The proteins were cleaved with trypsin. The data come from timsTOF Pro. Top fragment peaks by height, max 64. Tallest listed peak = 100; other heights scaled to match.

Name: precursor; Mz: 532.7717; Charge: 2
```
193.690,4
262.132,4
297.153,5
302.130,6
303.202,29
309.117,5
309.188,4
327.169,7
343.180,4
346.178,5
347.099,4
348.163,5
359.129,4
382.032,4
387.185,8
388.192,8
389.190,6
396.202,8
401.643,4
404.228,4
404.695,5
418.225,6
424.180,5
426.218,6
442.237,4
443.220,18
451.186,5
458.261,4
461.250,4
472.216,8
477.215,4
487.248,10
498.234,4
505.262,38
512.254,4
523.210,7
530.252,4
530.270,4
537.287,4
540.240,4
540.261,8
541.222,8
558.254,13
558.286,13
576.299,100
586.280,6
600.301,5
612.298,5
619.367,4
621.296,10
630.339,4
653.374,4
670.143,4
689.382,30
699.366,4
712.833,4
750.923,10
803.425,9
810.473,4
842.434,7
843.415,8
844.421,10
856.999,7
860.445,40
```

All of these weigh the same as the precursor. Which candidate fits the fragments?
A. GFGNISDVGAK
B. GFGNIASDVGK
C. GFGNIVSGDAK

Choice B (GFGNIASDVGK).

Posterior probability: 99%
Explained peaks: y3 at 303.202; int. IASD at 387.185; y4 at 418.225; b5-NH3 at 472.216; y5-H2O at 487.248; y5 at 505.262; y6-H2O at 558.286; y6 at 576.299; y7 at 689.382; y8 at 803.425; y9-H2O at 842.434; y9 at 860.445